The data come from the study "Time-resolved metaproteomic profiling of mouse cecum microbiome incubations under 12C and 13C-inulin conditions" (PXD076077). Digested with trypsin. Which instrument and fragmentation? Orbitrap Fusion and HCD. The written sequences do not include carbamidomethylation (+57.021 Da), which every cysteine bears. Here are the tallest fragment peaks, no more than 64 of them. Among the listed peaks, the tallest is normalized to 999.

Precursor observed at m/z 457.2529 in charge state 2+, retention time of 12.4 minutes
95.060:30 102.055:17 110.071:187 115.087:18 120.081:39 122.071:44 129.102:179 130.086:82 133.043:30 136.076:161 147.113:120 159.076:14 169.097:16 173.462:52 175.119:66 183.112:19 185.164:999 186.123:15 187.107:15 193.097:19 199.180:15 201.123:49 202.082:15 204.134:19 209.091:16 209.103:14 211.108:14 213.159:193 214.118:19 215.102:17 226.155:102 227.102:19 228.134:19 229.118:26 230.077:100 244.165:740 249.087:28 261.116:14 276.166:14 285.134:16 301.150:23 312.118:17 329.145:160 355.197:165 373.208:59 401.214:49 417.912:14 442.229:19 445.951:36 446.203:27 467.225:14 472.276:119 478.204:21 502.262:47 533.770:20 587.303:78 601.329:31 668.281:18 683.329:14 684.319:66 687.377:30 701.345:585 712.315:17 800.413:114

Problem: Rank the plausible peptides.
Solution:
1. IVNDVEPK, probability 99%

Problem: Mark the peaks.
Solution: {"102.055": "E immonium", "129.102": "y1-18", "130.086": "y1-17", "147.113": "y1", "185.164": "a2", "186.123": "int(VN-28)", "187.107": "int(DV-28)", "201.123": "int(VE-28)", "202.082": "int(ND-28)", "209.091": "int(EP-18)", "211.108": "int(VE-18)", "213.159": "b2", "214.118": "int(VN)", "215.102": "int(DV)", "226.155": "y2-18", "227.102": "int(EP)", "229.118": "int(VE)", "230.077": "int(ND)", "244.165": "y2", "329.145": "int(VND)", "355.197": "y3-18", "373.208": "y3", "442.229": "b4", "472.276": "y4", "587.303": "y5", "683.329": "y6-18", "684.319": "y6-17", "701.345": "y6", "800.413": "y7"}